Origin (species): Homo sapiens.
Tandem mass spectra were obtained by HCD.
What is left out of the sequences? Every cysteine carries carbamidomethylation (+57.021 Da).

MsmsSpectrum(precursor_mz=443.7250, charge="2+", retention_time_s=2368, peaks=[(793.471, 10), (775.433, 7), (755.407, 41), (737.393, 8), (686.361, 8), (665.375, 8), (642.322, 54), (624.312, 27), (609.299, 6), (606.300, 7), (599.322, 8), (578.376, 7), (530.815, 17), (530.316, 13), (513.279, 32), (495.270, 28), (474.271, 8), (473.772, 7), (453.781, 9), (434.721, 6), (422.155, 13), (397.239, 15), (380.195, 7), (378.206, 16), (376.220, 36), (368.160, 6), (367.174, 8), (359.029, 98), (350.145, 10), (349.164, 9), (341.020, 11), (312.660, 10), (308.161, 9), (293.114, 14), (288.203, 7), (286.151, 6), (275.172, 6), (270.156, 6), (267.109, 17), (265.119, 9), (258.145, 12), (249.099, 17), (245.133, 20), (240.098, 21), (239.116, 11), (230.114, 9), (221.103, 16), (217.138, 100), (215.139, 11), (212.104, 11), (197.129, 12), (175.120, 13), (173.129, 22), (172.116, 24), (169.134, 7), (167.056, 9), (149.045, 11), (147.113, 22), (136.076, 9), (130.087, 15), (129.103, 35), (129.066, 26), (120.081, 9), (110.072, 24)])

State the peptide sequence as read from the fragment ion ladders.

With a charge of 2+, the precursor at m/z 443.7250 amounts to 885.435 Da as a neutral molecule.

y ladder, read from the C-terminal end, beginning with water plus a proton (19.018):
y1 147.113: +128.095 = K
y2 275.172: +128.059 = Q
y3 376.220: +101.048 = T
y4 513.279: +137.059 = H
y5 642.322: +129.043 = E
y6 755.407: +113.085 = L/I
Delta mass, final y ion to intact peptide (MH+): 131.04 = M

The peptide comes out as MLEHTQK, calculated mass 885.438 Da. The masses do not tell L from I, so that choice is not read from the ladders.

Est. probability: 0.90
Ion assignments: a2 217.138, y5 642.322, y6 755.407, y3 376.220, y1-18 129.103, y4 513.279, y4-18 495.270, y5-18 624.312, immonium H 110.072, y1 147.113, b2 245.133, int(EH) 267.109, int(EH-18) 249.099, y6^2+ 378.206, int(HT-18) 221.103, y1-17 130.087, y2-17 258.145, int(TQ-18) 212.104, int(HT) 239.116, int(EHT-18) 350.145, y5-18^2+ 312.660, int(HTQ-18) 349.164, int(TQ) 230.114, y6-18 737.393, int(HTQ) 367.174, int(LEH) 380.195, int(EHT) 368.160, y2 275.172, p-18^2+ 434.721